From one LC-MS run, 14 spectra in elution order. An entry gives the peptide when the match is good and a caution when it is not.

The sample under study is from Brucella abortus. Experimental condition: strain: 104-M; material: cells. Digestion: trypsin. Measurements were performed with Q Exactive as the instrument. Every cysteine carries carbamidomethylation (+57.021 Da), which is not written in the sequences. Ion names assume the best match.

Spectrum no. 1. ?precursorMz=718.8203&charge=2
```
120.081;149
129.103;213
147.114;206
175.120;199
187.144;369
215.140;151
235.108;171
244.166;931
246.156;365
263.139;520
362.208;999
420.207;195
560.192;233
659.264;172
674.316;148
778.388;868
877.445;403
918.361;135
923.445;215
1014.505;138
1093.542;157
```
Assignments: {"y1 +K": 147.114, "y4 +GTD": 420.207, "y8": 778.388, "y9 +V": 877.445, "y10 +H": 1014.505, "b4": 560.192, "b5 +V": 659.264, "b8 +GMA": 918.361, "y1-H2O": 129.103, "a2": 235.108, "immonium F": 120.081}
Call: N(deam)FCHVGMAVGTDK (0.95)
PTMs: deamidation on N1
Mass error: +2.5 ppm
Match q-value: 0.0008

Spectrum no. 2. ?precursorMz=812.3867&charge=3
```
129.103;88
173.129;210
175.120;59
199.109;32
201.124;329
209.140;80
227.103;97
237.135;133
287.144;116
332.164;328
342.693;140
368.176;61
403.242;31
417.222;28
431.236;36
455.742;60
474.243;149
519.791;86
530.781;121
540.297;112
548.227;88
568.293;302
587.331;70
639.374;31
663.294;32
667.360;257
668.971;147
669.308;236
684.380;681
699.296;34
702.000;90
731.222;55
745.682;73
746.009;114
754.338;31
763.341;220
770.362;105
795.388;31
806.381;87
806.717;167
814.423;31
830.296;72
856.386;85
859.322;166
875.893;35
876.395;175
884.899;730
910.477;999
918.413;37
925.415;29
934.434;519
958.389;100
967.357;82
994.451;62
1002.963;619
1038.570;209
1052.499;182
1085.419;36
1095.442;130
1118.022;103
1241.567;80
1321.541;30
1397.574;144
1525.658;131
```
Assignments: {"y1 +R": 175.120, "y5": 417.222, "y6 +G": 474.243, "y7 +L": 587.331, "y8 +P": 684.380, "y8++": 342.693, "y10 +PE": 910.477, "y10++": 455.742, "y11 +K": 1038.570, "y11++": 519.791, "y15++": 770.362, "y17++ +GD": 856.386, "y18++ +G": 884.899, "y19++ +V": 934.434, "y20++ +H": 1002.963, "y21++ +V": 1052.499, "y21+++": 702.000, "y22++ +M": 1118.022, "y22+++": 745.682, "b2 +SL": 201.124, "b3 +M": 332.164, "b4 +V": 431.236, "b5 +H": 568.293, "b6 +V": 667.360, "b13": 1397.574, "b13++": 699.296, "b14++ +K": 763.341, "b16++ +PE": 876.395, "y18-H2O++": 875.893, "y20-NH3++": 994.451, "b14-H2O++": 754.338, "a2": 173.129, "a4": 403.242, "a5": 540.297, "parent-H2O+++": 806.381, "parent-NH3+++": 806.717, "PE-CO internal": 199.109, "VH-CO internal": 209.140, "PE internal": 227.103, "VH internal": 237.135, "MVH internal": 368.176, "y22+++ isotope": 746.009}
Call: SLMVHVGGDNYSDKPEPLGGGGAR with a sodium ion in place of a proton (+21.982 Da) (unlocalised) (0.90)

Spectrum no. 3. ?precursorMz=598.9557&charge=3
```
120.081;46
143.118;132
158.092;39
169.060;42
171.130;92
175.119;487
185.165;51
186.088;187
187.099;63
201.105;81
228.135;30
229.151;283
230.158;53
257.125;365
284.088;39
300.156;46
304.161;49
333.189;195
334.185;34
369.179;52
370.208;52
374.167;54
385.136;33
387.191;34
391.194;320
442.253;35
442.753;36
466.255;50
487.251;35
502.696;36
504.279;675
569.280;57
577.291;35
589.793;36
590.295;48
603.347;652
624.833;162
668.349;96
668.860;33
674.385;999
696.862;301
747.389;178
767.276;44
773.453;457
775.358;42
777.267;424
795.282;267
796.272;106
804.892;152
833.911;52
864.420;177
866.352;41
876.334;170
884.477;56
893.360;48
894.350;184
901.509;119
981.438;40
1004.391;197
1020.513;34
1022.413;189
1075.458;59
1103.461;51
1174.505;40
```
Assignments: {"y1 +R": 175.119, "y2 +E": 304.161, "y3 +S": 391.194, "y4 +L": 504.279, "y5 +V": 603.347, "y6 +A": 674.385, "y7 +V": 773.453, "y8 +Q": 901.509, "y11++ +PE(na)V": 624.833, "y12++ +S": 668.349, "y13++ +G": 696.862, "y14++ +T": 747.389, "y15++ +D": 804.892, "b8": 795.282, "b9 +V": 894.350, "b10 +Q": 1022.413, "y1-NH3": 158.092, "y3-NH3": 374.167, "y4-NH3": 487.251, "y8-NH3": 884.477, "y8-H2O++": 442.253, "y8-NH3++": 442.753, "b2-H2O": 169.060, "b3-H2O": 284.088, "b4-H2O": 385.136, "b8-H2O": 777.267, "b9-H2O": 876.334, "b10-H2O": 1004.391, "b11-H2O": 1103.461, "b12-H2O": 1174.505, "a9": 866.352, "VQ internal": 228.135}
Call: EGDTGSPEVQVAVLSER with a sodium ion in place of a proton (+21.982 Da) (unlocalised) (0.90)

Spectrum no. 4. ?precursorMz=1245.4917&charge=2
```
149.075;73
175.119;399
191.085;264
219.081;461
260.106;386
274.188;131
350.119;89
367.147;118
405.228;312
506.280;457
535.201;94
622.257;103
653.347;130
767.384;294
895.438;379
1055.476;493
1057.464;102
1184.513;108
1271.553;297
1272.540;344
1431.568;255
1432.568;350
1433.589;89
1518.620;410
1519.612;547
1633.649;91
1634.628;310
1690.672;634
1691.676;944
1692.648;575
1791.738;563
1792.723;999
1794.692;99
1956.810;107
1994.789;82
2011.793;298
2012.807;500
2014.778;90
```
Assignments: {"y1 +R": 175.119, "y2 +V": 274.188, "y3 +M": 405.228, "y4 +T": 506.280, "y5 +F": 653.347, "y6 +N": 767.384, "y7 +Q": 895.438, "y8 +C": 1055.476, "y9 +E": 1184.513, "y10 +S": 1271.553, "y11 +C": 1431.568, "y12 +S": 1518.620, "y13 +D": 1633.649, "y14 +G": 1690.672, "y15 +T": 1791.738, "y17 +GY": 2011.793, "b2 +SM": 219.081, "b3 +M": 350.119, "b5 +QG": 535.201, "y17-NH3": 1994.789, "a2": 191.085, "MQ internal": 260.106, "y11 isotope": 1432.568, "y12 isotope": 1519.612, "y14 isotope": 1691.676, "y17 isotope": 2012.807}
Call: SMMQGYTGDSCSECQNFTMVR selected as M+1 (0.99)
PTMs: only the fixed ones
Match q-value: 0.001

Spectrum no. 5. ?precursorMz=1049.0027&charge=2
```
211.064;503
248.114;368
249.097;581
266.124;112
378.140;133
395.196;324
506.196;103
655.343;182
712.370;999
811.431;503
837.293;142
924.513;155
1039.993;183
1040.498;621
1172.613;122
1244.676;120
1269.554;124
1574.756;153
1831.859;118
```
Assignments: {"y5": 655.343, "y6 +G": 712.370, "y7 +V": 811.431, "y8 +I": 924.513, "y10 +TF": 1172.613, "y14": 1574.756, "y16 +EQ": 1831.859, "b2 +QH": 266.124, "b2-H2O": 248.114, "b2-NH3": 249.097, "b3-NH3": 378.140, "b4-NH3": 506.196, "b7-NH3": 837.293, "b11-NH3": 1269.554, "parent-H2O++": 1039.993, "parent-NH3++": 1040.498}
Call: QHEQSEDATFIVGPYTFK (0.90)
PTMs: none
Mass error: +2.7 ppm
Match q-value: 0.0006

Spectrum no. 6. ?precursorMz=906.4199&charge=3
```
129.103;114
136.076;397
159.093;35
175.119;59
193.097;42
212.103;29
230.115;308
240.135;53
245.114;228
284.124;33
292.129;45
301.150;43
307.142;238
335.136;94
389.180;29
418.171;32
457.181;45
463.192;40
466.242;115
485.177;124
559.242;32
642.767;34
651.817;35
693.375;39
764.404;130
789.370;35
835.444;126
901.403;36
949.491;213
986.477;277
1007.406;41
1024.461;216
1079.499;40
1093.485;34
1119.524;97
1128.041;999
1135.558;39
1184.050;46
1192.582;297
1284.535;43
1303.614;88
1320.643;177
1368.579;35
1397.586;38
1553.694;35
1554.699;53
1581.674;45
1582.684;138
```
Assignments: {"y1 +R": 175.119, "y3 +YQ": 466.242, "y5 +QV": 693.375, "y6 +A": 764.404, "y7 +A": 835.444, "y8 +N": 949.491, "y9 +W": 1135.558, "y10 +G": 1192.582, "y11 +Q": 1320.643, "y19++": 1079.499, "y20++ +P": 1128.041, "b4": 335.136, "b5 +Q": 463.192, "b13": 1284.535, "b14 +I": 1397.586, "b16 +QG": 1582.684, "y11-NH3": 1303.614, "y20-NH3++": 1119.524, "a4": 307.142, "a16": 1554.699, "PN internal": 212.103, "YQ internal": 292.129, "YQP internal": 389.180, "immonium Y": 136.076, "immonium W": 159.093}
Call: GGGYQPGEPNYAAIQGWNAAQVYQR plus a sodium ion in place of a proton (+21.982 Da), site not determined (0.90)

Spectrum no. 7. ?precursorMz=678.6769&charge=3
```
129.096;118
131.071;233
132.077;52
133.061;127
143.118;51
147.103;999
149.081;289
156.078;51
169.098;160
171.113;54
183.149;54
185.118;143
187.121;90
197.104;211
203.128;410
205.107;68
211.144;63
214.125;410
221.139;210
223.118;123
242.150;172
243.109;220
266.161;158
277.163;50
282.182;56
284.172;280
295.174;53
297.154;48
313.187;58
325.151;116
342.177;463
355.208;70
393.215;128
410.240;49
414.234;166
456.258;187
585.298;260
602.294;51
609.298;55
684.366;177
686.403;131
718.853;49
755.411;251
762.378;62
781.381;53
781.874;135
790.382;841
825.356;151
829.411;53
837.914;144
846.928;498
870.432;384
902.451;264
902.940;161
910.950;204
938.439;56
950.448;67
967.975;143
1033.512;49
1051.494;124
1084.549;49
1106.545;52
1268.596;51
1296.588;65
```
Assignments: {"y2 +HK": 284.172, "y3 +A": 355.208, "y4 +T": 456.258, "y5 +E": 585.298, "y6 +V": 684.366, "y7 +A": 755.411, "y8 +D": 870.432, "y10 +TL": 1084.549, "y15++": 790.382, "y16++ +I": 846.928, "y17++ +Q": 910.950, "y18++ +N": 967.975, "b3 +VNQ": 342.177, "b9": 950.448, "b10 +T": 1051.494, "y2-H2O": 266.161, "y11-H2O++": 609.298, "y15-H2O++": 781.381, "y15-NH3++": 781.874, "y16-H2O++": 837.914, "y17-NH3++": 902.451, "b3-NH3": 325.151, "IG-CO internal": 143.118, "IG internal": 171.113, "QI internal": 242.150, "NQ internal": 243.109}
Call: VNQIGSLSETLDAVETAHK and a sodium ion in place of a proton (+21.982 Da), position not fixed by the fragments (0.90)

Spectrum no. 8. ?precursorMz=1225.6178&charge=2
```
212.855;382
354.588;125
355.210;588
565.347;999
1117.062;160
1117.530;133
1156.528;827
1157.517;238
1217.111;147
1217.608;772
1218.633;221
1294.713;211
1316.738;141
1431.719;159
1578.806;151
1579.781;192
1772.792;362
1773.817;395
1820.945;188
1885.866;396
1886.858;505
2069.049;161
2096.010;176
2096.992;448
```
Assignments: {"y3 +HAK": 355.210, "y5 +PL": 565.347, "y12": 1294.713, "y13 +D(na)": 1431.719, "y14 +F": 1578.806, "y16 +EI": 1820.945, "b11": 1156.528, "b17": 1772.792, "b18 +I": 1885.866, "b20 +PL": 2096.010, "b21++ +H": 1117.062, "parent-NH3++": 1217.111, "b18 isotope": 1886.858}
Call: TGGSVEVEIFDVPGAYEIPLHAK with a sodium ion in place of a proton (+21.982 Da); the site is not settled (0.40); alternatively something unlisted (0.60)

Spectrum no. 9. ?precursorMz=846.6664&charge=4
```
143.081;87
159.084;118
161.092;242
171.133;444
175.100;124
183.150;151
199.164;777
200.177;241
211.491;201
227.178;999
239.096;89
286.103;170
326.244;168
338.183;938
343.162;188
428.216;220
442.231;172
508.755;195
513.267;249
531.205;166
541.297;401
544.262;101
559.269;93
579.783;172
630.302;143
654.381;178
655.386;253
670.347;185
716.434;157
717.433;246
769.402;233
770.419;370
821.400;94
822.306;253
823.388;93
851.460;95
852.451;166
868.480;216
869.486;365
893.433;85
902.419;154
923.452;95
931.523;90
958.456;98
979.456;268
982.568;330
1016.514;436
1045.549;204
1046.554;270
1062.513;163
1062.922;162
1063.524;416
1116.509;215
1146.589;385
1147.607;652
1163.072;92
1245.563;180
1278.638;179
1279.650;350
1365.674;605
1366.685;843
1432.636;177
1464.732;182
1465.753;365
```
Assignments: {"y2 +YR": 338.183, "y7": 979.456, "y8 +H": 1116.509, "y9 +E": 1245.563, "y28+++": 1062.513, "y29++++ +P": 821.400, "b9": 923.452, "b11++ +HG": 559.269, "b13++ +AA": 630.302}
Call: TPN(deam)GENPLVHGAAPILGVDVWEHSYYIDYR (0.30); alternatively TPNGEN(deam)PLVHGAAPILGVDVWEHSYYIDYR (0.05); alternatively something unlisted (0.65)

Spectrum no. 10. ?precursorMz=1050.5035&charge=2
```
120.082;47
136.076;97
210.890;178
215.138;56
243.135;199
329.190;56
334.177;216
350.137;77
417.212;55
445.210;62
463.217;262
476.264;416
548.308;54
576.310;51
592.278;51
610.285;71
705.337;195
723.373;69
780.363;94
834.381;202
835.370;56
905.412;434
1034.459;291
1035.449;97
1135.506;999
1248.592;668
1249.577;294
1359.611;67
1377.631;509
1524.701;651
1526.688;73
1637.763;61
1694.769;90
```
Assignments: {"y3 +GPR": 329.190, "y4 +F": 476.264, "y6 +ND": 705.337, "y7 +E": 834.381, "y8 +A": 905.412, "y9 +E": 1034.459, "y10 +T": 1135.506, "y11 +I": 1248.592, "y12 +E": 1377.631, "y13 +F": 1524.701, "y14 +L": 1637.763, "b2 +IE": 243.135, "b4 +YG": 463.217, "b5 +L": 576.310, "b6 +F": 723.373, "y12-H2O": 1359.611, "b4-H2O": 445.210, "a2": 215.138, "a5": 548.308, "YGL internal": 334.177, "EYG internal": 350.137, "immonium F": 120.082, "immonium Y": 136.076}
Call: IEYGLFEITEAENDFGPR (0.99)
PTMs: none
Mass error: +3.7 ppm
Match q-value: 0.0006

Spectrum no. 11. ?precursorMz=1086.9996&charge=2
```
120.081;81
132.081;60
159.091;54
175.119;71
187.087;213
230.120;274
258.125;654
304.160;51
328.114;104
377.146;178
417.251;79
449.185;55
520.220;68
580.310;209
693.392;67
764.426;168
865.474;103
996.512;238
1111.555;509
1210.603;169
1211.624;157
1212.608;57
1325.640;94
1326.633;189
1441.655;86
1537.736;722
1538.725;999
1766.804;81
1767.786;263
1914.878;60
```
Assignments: {"y1 +R": 175.119, "y2 +E": 304.160, "y3 +L": 417.251, "y4 +Y": 580.310, "y5 +L": 693.392, "y6 +A": 764.426, "y7 +T": 865.474, "y8 +M": 996.512, "y9 +D": 1111.555, "y10 +V": 1210.603, "y11 +D": 1325.640, "y13 +PD": 1537.736, "y15 +DN": 1766.804, "b2 +AW": 258.125, "b4 +FD": 520.220, "PDD internal": 328.114, "FDN internal": 377.146, "WFD internal": 449.185, "immonium F": 120.081, "immonium W": 159.091, "y11 isotope": 1326.633}
Call: AWFDNPDDVDMTALYLER selected as M+2 (0.99)
PTMs: none
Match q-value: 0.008

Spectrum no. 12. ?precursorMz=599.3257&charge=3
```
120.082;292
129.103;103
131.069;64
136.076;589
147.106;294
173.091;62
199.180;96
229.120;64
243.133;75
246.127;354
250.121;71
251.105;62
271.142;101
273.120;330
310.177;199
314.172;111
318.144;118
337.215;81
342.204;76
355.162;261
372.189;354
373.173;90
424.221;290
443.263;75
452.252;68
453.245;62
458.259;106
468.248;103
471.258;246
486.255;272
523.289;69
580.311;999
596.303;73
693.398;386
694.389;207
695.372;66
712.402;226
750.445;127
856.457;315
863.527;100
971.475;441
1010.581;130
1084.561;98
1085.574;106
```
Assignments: {"y2 +YK": 310.177, "y3 +N": 424.221, "y4 +V": 523.289, "y5 +G": 580.311, "y6 +L": 693.398, "y7 +Y": 856.457, "y9 +LD": 1084.561, "b3 +SGQ": 273.120, "b4 +V": 372.189, "b5 +V": 471.258, "b7 +QI": 712.402, "y1-H2O": 129.103, "b4-NH3": 355.162, "b5-H2O": 453.245, "b7-H2O": 694.389, "b7-NH3": 695.372, "b10-H2O": 1085.574, "a5": 443.263, "LD internal": 229.120, "GVN internal": 271.142, "ILD internal": 342.204, "immonium Y": 136.076}
Call: SGQVVQILDYLGVNYK (0.99)
PTMs: none
Mass error: +2.0 ppm
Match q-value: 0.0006

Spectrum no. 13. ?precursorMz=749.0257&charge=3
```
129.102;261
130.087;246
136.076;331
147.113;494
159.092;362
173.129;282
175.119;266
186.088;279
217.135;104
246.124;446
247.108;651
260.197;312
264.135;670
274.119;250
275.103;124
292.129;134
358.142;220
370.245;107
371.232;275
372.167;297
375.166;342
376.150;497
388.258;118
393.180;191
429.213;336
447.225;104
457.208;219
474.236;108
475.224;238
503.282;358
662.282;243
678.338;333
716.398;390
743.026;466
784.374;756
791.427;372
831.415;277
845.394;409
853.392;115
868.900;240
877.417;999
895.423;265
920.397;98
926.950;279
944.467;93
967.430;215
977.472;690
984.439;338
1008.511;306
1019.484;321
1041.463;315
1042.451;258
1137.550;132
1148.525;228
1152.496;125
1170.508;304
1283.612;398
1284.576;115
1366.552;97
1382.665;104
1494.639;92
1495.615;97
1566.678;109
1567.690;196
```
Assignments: {"y1 +K": 147.113, "y2 +I": 260.197, "y3 +Q": 388.258, "y4 +D": 503.282, "y6 +NV": 716.398, "y7 +D(na)": 853.392, "y8 +M": 984.439, "y9 +G": 1041.463, "y10 +E": 1170.508, "y11 +I": 1283.612, "y12 +V": 1382.665, "y14++ +GQ": 784.374, "y15++ +W": 877.417, "y16++ +V": 926.950, "y17++ +T": 977.472, "b2 +QY": 292.129, "b3 +T": 393.180, "b5 +VW": 678.338, "y1-H2O": 129.102, "y1-NH3": 130.087, "y3-H2O": 370.245, "y3-NH3": 371.232, "y8-NH3": 967.430, "y10-H2O": 1152.496, "y15-NH3++": 868.900, "b2-H2O": 274.119, "b2-NH3": 275.103, "b3-H2O": 375.166, "b3-NH3": 376.150, "b4-H2O": 474.236, "b4-NH3": 475.224, "b7-H2O": 845.394, "b8-H2O": 944.467, "a2": 264.135, "parent-H2O+++": 743.026, "GQ internal": 186.088, "WGQ internal": 372.167, "NVDQ internal": 457.208, "immonium Y": 136.076, "immonium W": 159.092}
Call: QYTVWGQVIEGMDNVDQIK, carrying a sodium ion in place of a proton (+21.982 Da) at an undetermined site (0.90)

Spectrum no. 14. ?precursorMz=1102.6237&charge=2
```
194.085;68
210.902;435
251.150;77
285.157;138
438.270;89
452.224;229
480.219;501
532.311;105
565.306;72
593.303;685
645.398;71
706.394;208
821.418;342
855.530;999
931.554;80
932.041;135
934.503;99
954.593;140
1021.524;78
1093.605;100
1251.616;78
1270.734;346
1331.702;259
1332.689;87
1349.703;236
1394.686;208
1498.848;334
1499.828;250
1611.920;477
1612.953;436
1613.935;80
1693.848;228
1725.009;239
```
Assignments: {"y5": 532.311, "y6 +L": 645.398, "y8 +PL": 855.530, "y9 +V": 954.593, "y12 +SQT": 1270.734, "y14 +DL": 1498.848, "y15 +L": 1611.920, "y16 +I": 1725.009, "y17++ +H": 931.554, "b4": 480.219, "b5 +I": 593.303, "b6 +L": 706.394, "b7 +D": 821.418, "b8 +L": 934.503, "b9 +S": 1021.524, "b12 +QTV": 1349.703, "b12-H2O": 1331.702, "b12-NH3": 1332.689, "a4": 452.224, "a5": 565.306, "parent-H2O++": 1093.605, "IH internal": 251.150, "PLLN internal": 438.270}
Call: NN(deam)IHILDLSQTVPLLNSALK (0.55); alternatively N(deam)NIHILDLSQTVPLLNSALK (0.40)